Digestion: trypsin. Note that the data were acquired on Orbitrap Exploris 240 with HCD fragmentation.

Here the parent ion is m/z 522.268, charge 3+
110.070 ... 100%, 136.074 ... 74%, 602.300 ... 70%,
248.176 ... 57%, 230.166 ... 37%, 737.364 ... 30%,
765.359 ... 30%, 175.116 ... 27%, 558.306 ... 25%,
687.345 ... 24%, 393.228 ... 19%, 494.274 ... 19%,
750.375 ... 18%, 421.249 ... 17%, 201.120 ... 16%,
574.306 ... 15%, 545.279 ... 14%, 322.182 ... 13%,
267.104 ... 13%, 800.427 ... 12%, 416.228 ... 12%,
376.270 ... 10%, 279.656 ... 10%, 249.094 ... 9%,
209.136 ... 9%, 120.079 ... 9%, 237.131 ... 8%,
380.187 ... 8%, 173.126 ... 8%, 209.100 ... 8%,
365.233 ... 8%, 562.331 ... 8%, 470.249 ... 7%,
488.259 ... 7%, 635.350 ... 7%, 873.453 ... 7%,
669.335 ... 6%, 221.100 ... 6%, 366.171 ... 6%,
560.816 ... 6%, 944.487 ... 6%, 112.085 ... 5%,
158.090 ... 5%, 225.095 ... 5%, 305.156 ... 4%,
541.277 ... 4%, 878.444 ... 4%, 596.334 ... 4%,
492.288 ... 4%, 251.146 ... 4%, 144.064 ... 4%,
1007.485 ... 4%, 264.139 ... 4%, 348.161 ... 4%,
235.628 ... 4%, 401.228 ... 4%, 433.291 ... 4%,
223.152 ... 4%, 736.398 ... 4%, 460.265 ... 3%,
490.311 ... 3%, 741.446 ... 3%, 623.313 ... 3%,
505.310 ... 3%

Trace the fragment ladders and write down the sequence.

The uncharged mass of the precursor at m/z 522.268 (3+) is 1563.782 Da.

Take water plus a proton (19.018) as the start and read the y series from the C-terminus:
y1 175.116: +156.098 = R
y2 322.182: +147.066 = F
y3 421.249: +99.067 = V
y4 558.306: +137.057 = H
y5 687.345: +129.039 = E
y6 800.427: +113.082 = L/I
Last y -> MH+ (whole peptide): 764.36 = a gap (residues unknown)

In the b series, reading runs from the N-terminus and begins at a proton (1.007):
b(n) 401.228: +400.221 = perhaps G + N, after taking off the terminal +229.16 (order unknown)
b(n) 488.259: +87.031 = S
b(n) 545.279: +57.020 = G
b(n) 602.300: +57.021 = G
b(n) 765.359: +163.059 = Y
b(n) 878.444: +113.085 = L/I
b(n) 1007.485: +129.041 = E

Result: (400.221 Da)SGGYLEHVFR, incomplete where a mass is shown. L stands for leucine or isoleucine, which have the same mass.

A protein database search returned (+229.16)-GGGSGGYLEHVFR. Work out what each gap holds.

(+229.16)-GGG accounts for the 400.221 gap (calc. 400.227).
Peptide mass: 1563.800 Da (calculated).

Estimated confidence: 99%
Identified fragments: 175.12 y1, 322.18 y2, 421.25 y3, 558.31 y4, 279.66 y4 2+, 687.35 y5, 800.43 y6, 401.23 b3, 488.26 b4, 545.28 b5, 602.30 b6, 765.36 b7, 878.44 b8, 1007.49 b9, 158.09 y1-NH3, 305.16 y2-NH3, 541.28 y4-NH3, 669.34 y5-H2O, 470.25 b4-H2O, 460.27 a4, 574.31 a6, 737.36 a7, 209.14 HV-CO internal, 237.13 HV internal, 249.09 EH-H2O internal, 267.10 EH internal, 348.16 EHV-H2O internal, 366.17 EHV internal, 380.19 LEH internal, 110.07 imm. H, 112.09 imm. R-NH3, 120.08 imm. F, 136.07 imm. Y, 230.17 tag ion